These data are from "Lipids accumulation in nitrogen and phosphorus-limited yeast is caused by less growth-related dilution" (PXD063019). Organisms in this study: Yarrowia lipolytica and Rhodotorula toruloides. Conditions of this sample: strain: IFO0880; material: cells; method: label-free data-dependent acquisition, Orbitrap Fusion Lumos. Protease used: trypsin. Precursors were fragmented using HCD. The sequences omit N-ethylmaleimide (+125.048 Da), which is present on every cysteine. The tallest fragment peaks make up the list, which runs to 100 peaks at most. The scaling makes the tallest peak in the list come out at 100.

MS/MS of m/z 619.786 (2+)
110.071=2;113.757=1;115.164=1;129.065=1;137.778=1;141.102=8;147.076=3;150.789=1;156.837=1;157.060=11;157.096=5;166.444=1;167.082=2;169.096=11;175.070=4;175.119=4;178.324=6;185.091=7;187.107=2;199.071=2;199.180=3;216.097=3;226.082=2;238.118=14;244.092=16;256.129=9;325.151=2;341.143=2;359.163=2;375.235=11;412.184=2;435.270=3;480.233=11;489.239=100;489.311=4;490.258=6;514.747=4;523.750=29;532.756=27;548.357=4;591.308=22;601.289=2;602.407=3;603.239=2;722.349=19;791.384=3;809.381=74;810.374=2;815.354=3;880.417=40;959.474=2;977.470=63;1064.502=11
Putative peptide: SSSPASMTDSLR (very strong, 99%)
Modifications: none | Formula: C48H83N15O21S | Calculated monoisotopic mass: 1237.5609 Da | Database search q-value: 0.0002 | Neutral mass: 1237.557 Da | Order not shown by the fragments: S10-L11
Fragment matches: 175.119 [y1]; 375.235 [y3]; 490.258 [y4]; 591.308 [y5]; 722.349 [y6]; 809.381 [y7]; 880.417 [y8]; 977.470 [y9]; 489.239 [y9++]; 1064.502 [y10]; 532.756 [y10++]; 175.070 [b2]; 480.233 [y9-H2O++]; 523.750 [y10-H2O++]; 157.060 [b2-H2O]; 244.092 [b3-H2O]; 341.143 [b4-H2O]; 412.184 [b5-H2O]; 147.076 [a2]; 141.102 [int PA-CO]; 157.096 [int SP-CO]; 167.082 [int SP-H2O]; 169.096 [int PA]; 185.091 [int SP]; 238.118 [int SPA-H2O]; 256.129 [int SPA]; 603.239 [int PASMTD]